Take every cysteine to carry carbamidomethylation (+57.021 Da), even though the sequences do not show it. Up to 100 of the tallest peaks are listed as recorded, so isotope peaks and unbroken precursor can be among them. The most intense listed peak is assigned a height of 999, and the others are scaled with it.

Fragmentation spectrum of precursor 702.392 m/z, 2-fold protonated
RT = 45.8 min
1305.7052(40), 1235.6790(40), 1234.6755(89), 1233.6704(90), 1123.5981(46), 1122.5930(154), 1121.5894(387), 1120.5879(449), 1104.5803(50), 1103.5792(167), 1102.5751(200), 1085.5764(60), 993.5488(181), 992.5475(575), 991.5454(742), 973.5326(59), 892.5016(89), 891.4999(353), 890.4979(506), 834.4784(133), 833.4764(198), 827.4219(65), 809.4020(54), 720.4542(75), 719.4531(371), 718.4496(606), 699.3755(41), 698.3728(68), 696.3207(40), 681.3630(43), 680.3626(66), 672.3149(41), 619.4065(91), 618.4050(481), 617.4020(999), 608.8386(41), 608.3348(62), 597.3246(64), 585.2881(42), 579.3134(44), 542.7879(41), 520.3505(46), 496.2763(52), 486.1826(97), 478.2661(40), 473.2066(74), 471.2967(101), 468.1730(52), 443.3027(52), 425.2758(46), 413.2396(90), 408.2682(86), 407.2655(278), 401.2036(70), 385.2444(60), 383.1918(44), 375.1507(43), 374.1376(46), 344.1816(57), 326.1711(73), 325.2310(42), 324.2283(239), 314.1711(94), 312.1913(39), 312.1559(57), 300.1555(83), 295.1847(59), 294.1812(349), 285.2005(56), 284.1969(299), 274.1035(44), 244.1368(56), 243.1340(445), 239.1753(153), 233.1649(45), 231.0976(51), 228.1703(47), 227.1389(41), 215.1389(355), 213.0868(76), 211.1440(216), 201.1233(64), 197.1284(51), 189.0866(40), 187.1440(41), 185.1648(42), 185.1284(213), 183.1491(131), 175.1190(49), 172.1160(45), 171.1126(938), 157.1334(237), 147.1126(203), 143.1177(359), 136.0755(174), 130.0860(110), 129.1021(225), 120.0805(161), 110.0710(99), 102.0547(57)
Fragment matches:
m/z 147.11: y1
m/z 294.18: y2
m/z 407.27: y3
m/z 520.35: y4
m/z 617.40: y5
m/z 718.45: y6
m/z 833.48: y7
m/z 890.50: y8
m/z 991.55: y9
m/z 496.28: y9(2+)
m/z 1120.59: y10
m/z 1233.67: y11
m/z 171.11: b2
m/z 284.20: b3
m/z 413.24: b4
m/z 129.10: y1-H2O
m/z 130.09: y1-NH3
m/z 973.53: y9-H2O
m/z 1102.58: y10-H2O
m/z 608.33: y11-H2O(2+)
m/z 143.12: a2
m/z 385.24: a4
m/z 157.13: internal-AI-CO
m/z 183.15: internal-PL-CO
m/z 185.13: internal-AI
m/z 211.14: internal-PL
m/z 213.09: internal-ET-H2O
m/z 215.14: internal-IE-CO
m/z 231.10: internal-ET
m/z 243.13: internal-IE
m/z 274.10: internal-TGN(+0.98)
m/z 312.19: internal-TPL
m/z 314.17: internal-AIE
m/z 324.23: internal-PLL
m/z 326.17: internal-IET-H2O
m/z 344.18: internal-IET
m/z 375.15: internal-TGN(+0.98)T
m/z 401.20: internal-IETG
m/z 425.28: internal-TPLL
m/z 471.30: internal-PLLF
m/z 102.05: immonium E
m/z 120.08: immonium F
m/z 172.12: b2 iso1
m/z 244.14: internal-IE iso1
m/z 285.20: b3 iso1
m/z 295.18: y2 iso1
m/z 325.23: internal-PLL iso1
m/z 408.27: y3 iso1
m/z 608.84: y11-H2O(2+) iso1
m/z 618.41: y5 iso1
m/z 619.41: y5 iso2
m/z 719.45: y6 iso1
m/z 720.45: y6 iso2
m/z 834.48: y7 iso1
m/z 891.50: y8 iso1
m/z 892.50: y8 iso2
m/z 992.55: y9 iso1
m/z 993.55: y9 iso2
m/z 1103.58: y10-H2O iso1
m/z 1104.58: y10-H2O iso2
m/z 1121.59: y10 iso1
m/z 1122.59: y10 iso2
m/z 1123.60: y10 iso3
m/z 1234.68: y11 iso1
m/z 1235.68: y11 iso2
Proposed peptides: {"VAIETGN(+0.98)TPLLFK": "99%"}
Formula: C65H106N14O20
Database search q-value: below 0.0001
Residues the ladder does not order: V1-A2

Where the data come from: Species of origin: Prevotella intermedia ATCC 25611 = DSM 20706. The sample: strain: ATCC 25611; medium: brain-heart infusion and tryptic soy broth with hemin, vitamin K and cysteine; time: 24 h growth. Digestion was done with trypsin. Spectrometer: Orbitrap Fusion Lumos.